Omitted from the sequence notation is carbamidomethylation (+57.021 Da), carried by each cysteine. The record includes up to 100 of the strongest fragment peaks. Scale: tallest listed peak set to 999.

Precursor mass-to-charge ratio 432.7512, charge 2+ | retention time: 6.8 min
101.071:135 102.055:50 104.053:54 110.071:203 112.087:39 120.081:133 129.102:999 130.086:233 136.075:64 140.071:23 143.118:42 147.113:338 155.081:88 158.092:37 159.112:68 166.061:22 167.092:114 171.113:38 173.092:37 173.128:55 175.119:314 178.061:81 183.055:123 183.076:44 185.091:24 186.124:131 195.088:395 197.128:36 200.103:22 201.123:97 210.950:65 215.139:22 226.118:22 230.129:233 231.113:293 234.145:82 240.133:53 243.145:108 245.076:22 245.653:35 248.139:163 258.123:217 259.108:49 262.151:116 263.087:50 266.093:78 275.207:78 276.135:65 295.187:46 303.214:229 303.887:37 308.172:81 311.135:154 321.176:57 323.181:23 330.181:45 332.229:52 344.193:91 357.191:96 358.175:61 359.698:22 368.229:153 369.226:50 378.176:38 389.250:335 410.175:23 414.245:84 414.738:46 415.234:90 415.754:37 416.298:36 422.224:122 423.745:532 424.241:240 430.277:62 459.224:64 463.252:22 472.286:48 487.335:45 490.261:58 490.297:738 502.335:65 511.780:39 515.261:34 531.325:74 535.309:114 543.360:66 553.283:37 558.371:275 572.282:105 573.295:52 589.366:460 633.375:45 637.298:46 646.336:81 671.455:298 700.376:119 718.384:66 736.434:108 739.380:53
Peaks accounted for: 147.113 y1 | 275.207 y2 | 332.229 y3 | 389.250 y4 | 490.297 y5 | 245.653 y5++ | 589.366 y6 | 295.187 y6++ | 736.434 y7 | 276.135 b2 | 718.384 b7 | 359.698 b7++ | 129.102 y1-H2O | 130.086 y1-NH3 | 472.286 y5-H2O | 258.123 b2-H2O | 259.108 b2-NH3 | 357.191 b3-H2O | 358.175 b3-NH3 | 459.224 b4-NH3 | 515.261 b5-H2O | 572.282 b6-H2O | 700.376 b7-H2O | 101.071 a1 | 248.139 a2 | 423.745 precursor-H2O++ | 424.241 precursor-NH3++ | 243.145 GGK internal | 344.193 TGGK internal | 120.081 imm. F
Best match: QFVTGGKK
Conf.: very high, 99%
Runners-up: n/a
Theoretical neutral mass: 863.4865 Da | Precursor mass error: +1.6 ppm | Cleavages seen: 7 of 7 | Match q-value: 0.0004 | From protein: Vacuolar protein sorting-associated protein 41 homolog (VPS41, P49754) | Position in protein: 143-150 | Taxon: Homo sapiens | Precursor neutral mass: 863.488 Da | Order taken from the database: none

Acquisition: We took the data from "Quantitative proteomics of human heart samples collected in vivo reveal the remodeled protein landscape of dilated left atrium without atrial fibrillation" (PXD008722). The sample comes from Homo sapiens. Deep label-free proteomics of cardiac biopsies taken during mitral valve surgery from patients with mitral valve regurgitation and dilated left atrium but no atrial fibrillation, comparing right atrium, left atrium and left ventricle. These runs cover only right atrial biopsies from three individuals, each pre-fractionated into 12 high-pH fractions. The sample: material: right atrium biopsy; clinical group: mitral valve regurgitation; fraction: 1. Enzyme: trypsin. Which instrument and fragmentation? Q Exactive and HCD.